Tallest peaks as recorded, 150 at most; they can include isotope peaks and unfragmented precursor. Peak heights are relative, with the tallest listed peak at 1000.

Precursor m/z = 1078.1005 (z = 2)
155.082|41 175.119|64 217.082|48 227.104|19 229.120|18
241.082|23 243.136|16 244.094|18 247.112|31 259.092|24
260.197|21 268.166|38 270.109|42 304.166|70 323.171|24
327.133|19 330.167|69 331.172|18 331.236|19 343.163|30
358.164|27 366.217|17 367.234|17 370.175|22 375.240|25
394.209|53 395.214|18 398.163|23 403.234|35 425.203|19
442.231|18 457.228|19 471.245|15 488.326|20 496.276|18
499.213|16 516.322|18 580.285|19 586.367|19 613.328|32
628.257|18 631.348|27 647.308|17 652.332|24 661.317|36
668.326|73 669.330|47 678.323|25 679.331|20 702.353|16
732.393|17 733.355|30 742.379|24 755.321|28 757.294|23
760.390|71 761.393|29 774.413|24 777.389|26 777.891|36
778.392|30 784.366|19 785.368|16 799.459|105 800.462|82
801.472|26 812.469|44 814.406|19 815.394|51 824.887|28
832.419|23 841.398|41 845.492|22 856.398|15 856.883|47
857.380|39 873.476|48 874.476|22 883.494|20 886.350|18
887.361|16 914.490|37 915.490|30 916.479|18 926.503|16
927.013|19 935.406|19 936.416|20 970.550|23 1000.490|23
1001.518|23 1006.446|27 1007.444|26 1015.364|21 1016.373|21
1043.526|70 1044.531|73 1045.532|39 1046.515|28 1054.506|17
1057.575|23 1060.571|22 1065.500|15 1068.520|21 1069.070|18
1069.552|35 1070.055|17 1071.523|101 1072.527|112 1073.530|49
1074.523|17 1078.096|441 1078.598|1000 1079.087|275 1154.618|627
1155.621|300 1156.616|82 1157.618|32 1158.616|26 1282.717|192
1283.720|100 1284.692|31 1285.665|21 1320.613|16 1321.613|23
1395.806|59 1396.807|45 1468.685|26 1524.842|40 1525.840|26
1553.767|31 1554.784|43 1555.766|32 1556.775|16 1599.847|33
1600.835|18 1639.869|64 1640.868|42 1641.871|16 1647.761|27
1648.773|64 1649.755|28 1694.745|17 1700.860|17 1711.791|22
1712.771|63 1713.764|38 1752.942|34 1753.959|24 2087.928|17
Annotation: {"175.119": "y1 +R", "586.367": "y5", "812.469": "y7 +PE", "883.494": "y8 +A", "970.550": "y9 +S", "1057.575": "y10 +S", "1154.618": "y11 +P", "1282.717": "y12 +K", "1395.806": "y13 +I", "1524.842": "y14 +E", "1639.869": "y15 +D", "1752.942": "y16 +L", "926.503": "y17^2+ +V", "304.166": "b3 +FGV", "403.234": "b4 +V", "516.322": "b5 +L", "631.348": "b6 +D", "760.390": "b7 +E", "873.476": "b8 +I", "613.328": "b6-H2O", "742.379": "b7-H2O", "375.240": "a4", "488.326": "a5", "732.393": "a7", "1078.096": "precursor^2+", "343.163": "int(PSSA)", "358.164": "int(LDE)", "442.231": "int(ELQA)", "457.228": "int(VLDE)", "471.245": "int(LDEI)", "761.393": "b7 isotope", "874.476": "b8 isotope", "1078.598": "precursor^2+ isotope", "1155.621": "y11 isotope", "1156.616": "y11 2nd isotope", "1157.618": "y11 3rd isotope", "1283.720": "y12 isotope", "1396.807": "y13 isotope", "1525.840": "y14 isotope", "1640.868": "y15 isotope", "1641.871": "y15 2nd isotope", "1753.959": "y16 isotope"}
Hits:
1. FGVVLDEIKPSSAPELQAVR	confident, 99%
Modified residues: none
Calculated mass: 2154.1685 Da
Error: +8.3 ppm
Share of listed intensity explained: 52%
Backbone bonds with an ion: 13 of 19
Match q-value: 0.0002
Source protein: Coatomer subunit epsilon (COPE, O14579)
Location: 66-85
Order taken from the database: F1-V3, P14-E15, L16-V19

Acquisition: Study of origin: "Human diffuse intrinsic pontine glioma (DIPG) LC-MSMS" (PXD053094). Origin (species): Homo sapiens. Sample details: material: anti-Flag immunoprecipitate from whole-cell lysate; extract: Flag affinity pull-down, SDS-PAGE gel bands. Digest: trypsin. The peptide ions were fragmented by HCD; the mass spectrometer was Q Exactive HF.